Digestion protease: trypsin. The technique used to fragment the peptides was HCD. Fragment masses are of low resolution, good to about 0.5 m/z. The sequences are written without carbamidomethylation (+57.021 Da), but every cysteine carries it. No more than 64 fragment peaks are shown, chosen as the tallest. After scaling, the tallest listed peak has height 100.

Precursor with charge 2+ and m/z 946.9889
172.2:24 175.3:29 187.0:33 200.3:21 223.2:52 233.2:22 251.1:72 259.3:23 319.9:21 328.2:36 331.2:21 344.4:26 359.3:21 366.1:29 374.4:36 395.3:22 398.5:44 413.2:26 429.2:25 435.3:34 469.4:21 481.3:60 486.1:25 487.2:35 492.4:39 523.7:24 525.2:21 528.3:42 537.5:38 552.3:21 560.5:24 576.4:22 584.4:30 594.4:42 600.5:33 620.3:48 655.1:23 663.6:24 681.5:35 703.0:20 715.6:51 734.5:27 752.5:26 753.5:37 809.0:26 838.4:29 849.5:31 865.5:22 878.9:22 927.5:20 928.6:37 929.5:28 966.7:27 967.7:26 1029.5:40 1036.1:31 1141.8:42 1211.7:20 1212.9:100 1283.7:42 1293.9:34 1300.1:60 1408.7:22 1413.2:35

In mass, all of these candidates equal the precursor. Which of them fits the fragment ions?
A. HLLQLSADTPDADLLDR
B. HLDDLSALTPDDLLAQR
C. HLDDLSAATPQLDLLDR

HLDDLSALTPDDLLAQR, candidate B.

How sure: 0.99
Fragment assignments:
175.3	y1
223.2	a2
233.2	b2-H2O
251.1	b2
374.4	y3
469.4	y4-H2O
481.3	b4
487.2	y4
576.4	b5-H2O
594.4	b5
600.5	y5
663.6	b6-H2O
681.5	b6
715.6	y6
734.5	b7-H2O
752.5	b7
865.5	b8
878.9	y16²⁺
927.5	y8
966.7	b9
1141.8	y10
1212.9	y11
1293.9	b12
1300.1	y12
1413.2	y13